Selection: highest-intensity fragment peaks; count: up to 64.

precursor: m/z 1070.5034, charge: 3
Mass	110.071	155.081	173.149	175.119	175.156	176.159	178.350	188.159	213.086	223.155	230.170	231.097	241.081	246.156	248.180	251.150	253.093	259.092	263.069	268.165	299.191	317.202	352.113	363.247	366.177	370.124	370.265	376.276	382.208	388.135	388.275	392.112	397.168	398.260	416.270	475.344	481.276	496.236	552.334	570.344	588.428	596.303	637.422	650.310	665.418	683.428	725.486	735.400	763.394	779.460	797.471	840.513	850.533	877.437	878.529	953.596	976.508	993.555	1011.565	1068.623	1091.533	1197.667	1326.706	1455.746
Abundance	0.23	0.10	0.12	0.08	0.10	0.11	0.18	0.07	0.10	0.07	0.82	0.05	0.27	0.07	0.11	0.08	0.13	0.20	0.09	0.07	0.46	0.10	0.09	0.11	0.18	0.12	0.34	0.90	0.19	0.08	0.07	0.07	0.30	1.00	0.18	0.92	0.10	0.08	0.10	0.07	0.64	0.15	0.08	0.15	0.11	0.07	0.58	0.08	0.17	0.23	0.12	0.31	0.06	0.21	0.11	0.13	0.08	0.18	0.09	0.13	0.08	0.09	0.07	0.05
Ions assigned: 376.276 is y1 +K(+229.16); 475.344 is y2 +V; 588.428 is y3 +L; 725.486 is y4 +H; 363.247 is y4^2+; 840.513 is y5 +D; 953.596 is y6 +I; 1068.623 is y7 +D; 1197.667 is y8 +E; 1326.706 is y9 +E; 1455.746 is y10 +E; 397.168 is b1 +(+229.16)-S(+79.97); 496.236 is b2 +V; 650.310 is b4 +PG; 763.394 is b5 +L; 877.437 is b6 +N; 976.508 is b7 +V; 1091.533 is b8 +D; 398.260 is b2-H3PO4; 552.334 is b4-H3PO4; 665.418 is b5-H3PO4; 779.460 is b6-H3PO4; 878.529 is b7-H3PO4; 993.555 is b8-H3PO4; 735.400 is a5; 155.081 is int PG; 223.155 is int HL-CO; 231.097 is int EE-CO; 241.081 is int EE-H2O; 251.150 is int HL; 253.093 is int DH; 259.092 is int EE; 263.069 is int DM(+15.99); 268.165 is int PGL; 366.177 is int IDH; 370.124 is int EEE-H2O; 382.208 is int PGLN; 388.135 is int EEE; 392.112 is int DM(+15.99)E; 481.276 is int PGLNV; 596.303 is int PGLNVD; 110.071 is immonium H; 230.170 is whole tag
Top hit: (+229.16)-S(+79.97)VPGLNVDM(+15.99)EEEEEEEDIDHLVK(+229.16) - fairly high
Modifications: a TMT 6/10/11-plex tag on the N-terminus, phosphorylation on S1, oxidation on M9 and a TMT 6/10/11-plex tag on K23
Elemental formula: C127[13C]8H216N29[15N]2O54PS
Calculated mass: 3208.4776 Da
Intensity explained: 79%
Bond coverage: 17 of 22
Protein: Synaptotagmin-like protein 4 (SYTL4, Q96C24)
Location: 296-318
Taxon: Homo sapiens
Observed mass: 3208.488 Da

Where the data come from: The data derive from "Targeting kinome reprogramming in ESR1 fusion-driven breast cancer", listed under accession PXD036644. Species listed for the study: Homo sapiens and Mus musculus. Experimental condition: material: patient-derived xenograft tumor; clinical group: ER-positive breast cancer; fraction: 04. Digestion enzyme: trypsin. Spectra were acquired by HCD fragmentation; the instrument was LTQ Orbitrap.